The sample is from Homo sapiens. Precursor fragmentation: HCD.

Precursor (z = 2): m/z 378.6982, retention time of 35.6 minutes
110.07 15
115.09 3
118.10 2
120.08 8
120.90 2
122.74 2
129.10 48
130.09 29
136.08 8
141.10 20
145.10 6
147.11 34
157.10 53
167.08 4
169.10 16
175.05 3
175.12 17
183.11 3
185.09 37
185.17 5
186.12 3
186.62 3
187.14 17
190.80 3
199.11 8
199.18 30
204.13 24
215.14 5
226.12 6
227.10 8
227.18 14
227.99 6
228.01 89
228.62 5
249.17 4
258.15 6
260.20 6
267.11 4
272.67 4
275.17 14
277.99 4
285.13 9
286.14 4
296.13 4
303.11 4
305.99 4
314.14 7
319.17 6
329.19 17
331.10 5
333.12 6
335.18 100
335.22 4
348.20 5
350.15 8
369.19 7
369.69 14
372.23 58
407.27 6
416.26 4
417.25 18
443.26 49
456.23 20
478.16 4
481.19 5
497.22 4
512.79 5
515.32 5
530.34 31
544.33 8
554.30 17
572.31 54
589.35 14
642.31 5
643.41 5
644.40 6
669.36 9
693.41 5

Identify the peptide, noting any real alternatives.
SPEAPAGK
P(correct): 99%

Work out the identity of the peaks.
129.10  y1-H2O
130.09  y1-NH3
141.10  AP-CO internal
147.11  y1
157.10  a2
167.08  b2-H2O
169.10  AP internal
185.09  b2
186.12  y2-H2O
186.62  y4(2+)
199.11  PE-CO internal
204.13  y2
226.12  PAG internal
227.10  PE internal
258.15  y3-NH3
275.17  y3
286.14  a3
296.13  b3-H2O
314.14  b3
335.18  y7(2+)
369.69  parent-H2O(2+)
372.23  y4
443.26  y5
554.30  y6-H2O
572.31  y6
669.36  y7

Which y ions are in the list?
y1, y2, y3, y4, y5, y6 and y7.

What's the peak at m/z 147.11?
The ion y1 gives the peak at m/z 147.11; it corresponds to the last residue (K), charge 1+.

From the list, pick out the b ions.
b2 and b3.

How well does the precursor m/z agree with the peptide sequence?
The calculated value is m/z 378.6980, and the resulting error is +0.6 ppm.